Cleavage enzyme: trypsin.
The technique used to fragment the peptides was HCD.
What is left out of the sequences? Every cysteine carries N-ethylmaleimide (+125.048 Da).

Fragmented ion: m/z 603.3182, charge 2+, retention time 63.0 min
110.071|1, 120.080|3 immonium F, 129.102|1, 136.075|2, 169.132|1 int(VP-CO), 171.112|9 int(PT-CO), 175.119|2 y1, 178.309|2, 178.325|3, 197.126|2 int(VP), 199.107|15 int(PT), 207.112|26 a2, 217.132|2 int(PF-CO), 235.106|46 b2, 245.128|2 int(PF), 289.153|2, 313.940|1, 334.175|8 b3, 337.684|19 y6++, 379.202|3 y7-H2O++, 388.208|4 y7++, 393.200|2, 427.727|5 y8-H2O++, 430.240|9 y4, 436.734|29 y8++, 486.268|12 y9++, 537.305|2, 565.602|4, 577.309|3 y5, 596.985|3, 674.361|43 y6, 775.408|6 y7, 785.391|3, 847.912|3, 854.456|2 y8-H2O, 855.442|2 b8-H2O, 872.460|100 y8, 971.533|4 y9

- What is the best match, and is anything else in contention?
  - SFVPTPFPSAR (0.99)

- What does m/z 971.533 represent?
  m/z 971.533 represents y9, namely the last 9 residues (VPTPFPSAR), charge 1+.